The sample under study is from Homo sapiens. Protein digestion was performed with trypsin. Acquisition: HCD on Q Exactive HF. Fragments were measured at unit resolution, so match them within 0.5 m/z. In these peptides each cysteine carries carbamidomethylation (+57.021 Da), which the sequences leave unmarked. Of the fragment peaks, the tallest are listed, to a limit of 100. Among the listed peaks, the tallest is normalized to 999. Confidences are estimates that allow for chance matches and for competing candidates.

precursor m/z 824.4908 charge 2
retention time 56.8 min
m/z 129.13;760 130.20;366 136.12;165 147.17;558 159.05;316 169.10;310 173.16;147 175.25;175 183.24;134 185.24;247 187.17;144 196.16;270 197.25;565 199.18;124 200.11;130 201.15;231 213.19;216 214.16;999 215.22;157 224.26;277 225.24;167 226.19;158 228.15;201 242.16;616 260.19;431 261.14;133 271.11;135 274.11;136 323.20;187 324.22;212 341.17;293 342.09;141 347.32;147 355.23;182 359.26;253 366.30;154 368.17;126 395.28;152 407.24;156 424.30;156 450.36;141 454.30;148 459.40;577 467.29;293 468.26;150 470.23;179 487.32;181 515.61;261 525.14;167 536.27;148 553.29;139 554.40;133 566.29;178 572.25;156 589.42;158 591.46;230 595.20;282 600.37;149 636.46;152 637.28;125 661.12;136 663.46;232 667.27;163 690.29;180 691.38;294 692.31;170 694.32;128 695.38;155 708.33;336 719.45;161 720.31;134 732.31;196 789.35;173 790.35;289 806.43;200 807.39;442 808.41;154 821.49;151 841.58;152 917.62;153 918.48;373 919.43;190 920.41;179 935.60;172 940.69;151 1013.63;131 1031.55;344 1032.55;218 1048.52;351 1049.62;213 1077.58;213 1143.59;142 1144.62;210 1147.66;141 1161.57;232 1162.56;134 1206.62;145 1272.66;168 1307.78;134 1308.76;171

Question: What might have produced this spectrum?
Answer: QIVTEHVQLLQVIK 0.99

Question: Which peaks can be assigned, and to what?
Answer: {"a2": 214.16, "y1-H2O": 129.13, "b2": 242.16, "y1": 147.17, "b7": 807.39, "y2": 260.19, "b8-NH3": 918.48, "b9": 1048.52, "b9-NH3": 1031.55, "b6": 708.33, "b6-NH3": 691.38, "b3": 341.17, "b7-NH3": 790.35, "y3": 359.26, "b10": 1161.57, "b9-NH3 M+1": 1032.55, "b9 M+1": 1049.62, "y9": 1077.58, "b3-NH3": 324.22, "b10-NH3": 1144.62, "b8-NH3 M+1": 919.43, "b3-H2O": 323.20, "y4": 487.32, "b6-H2O": 690.29, "b7-H2O": 789.35, "b6-NH3 M+1": 692.31, "b11-NH3": 1272.66, "b4-H2O": 424.30, "b7 M+1": 808.41, "y7": 841.58, "y8": 940.69, "y5": 600.37, "y10": 1206.62, "b10-H2O": 1143.59, "b5-H2O": 553.29, "y11": 1307.78, "b10 M+1": 1162.56}